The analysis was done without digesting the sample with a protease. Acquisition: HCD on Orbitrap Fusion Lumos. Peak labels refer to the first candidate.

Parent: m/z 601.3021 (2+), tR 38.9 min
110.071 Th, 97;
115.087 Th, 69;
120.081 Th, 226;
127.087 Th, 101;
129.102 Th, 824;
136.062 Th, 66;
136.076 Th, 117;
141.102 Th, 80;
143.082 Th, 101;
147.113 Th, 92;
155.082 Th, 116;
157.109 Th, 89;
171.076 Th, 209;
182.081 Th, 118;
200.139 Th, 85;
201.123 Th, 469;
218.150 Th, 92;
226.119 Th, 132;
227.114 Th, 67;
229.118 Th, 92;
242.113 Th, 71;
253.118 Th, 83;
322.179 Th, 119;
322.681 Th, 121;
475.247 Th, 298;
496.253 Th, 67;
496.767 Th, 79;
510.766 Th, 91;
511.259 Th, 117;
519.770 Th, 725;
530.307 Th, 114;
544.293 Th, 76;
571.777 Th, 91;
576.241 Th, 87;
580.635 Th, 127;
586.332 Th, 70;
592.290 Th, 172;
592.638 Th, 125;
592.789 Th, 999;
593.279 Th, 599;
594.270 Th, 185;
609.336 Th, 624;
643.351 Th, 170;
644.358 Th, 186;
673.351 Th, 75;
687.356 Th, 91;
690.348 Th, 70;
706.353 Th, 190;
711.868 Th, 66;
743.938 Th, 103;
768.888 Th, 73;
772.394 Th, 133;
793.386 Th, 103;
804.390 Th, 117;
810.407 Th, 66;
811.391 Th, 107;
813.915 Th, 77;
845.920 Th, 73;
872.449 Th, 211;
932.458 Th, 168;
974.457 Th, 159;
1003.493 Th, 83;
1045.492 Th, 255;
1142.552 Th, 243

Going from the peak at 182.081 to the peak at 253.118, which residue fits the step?
They sit 71.037 apart, and that matches alanine (A) (residue mass 71.037).

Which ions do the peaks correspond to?
y1 +Y: 182.081
y2 +A: 253.118
y4 +SR: 496.253
y5 +L: 609.336
y7 +SD: 811.391
y8 +Y: 974.457
y9 +A: 1045.492
b6: 706.353
b7 +S: 793.386
b8^2+ +R: 475.247
b9^2+ +A: 510.766
b5-NH3: 576.241
b8-NH3: 932.458
b9-NH3: 1003.493
parent-NH3^2+: 592.789
imm Y: 136.076

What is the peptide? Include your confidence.
RAYSDLSRAY (confidence 0.99)

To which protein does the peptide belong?
Serum amyloid P-component (APCS, P02743), residues 57 to 66.

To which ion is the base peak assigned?
At m/z 592.789 the ion is parent-NH3^2+, which denotes the whole peptide after loss of ammonia.

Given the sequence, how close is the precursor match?
Referenced to the computed m/z of 601.3016, the error is +0.8 ppm.

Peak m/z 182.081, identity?
m/z 182.081 corresponds to y1, i.e. the last residue (Y), charge 1+.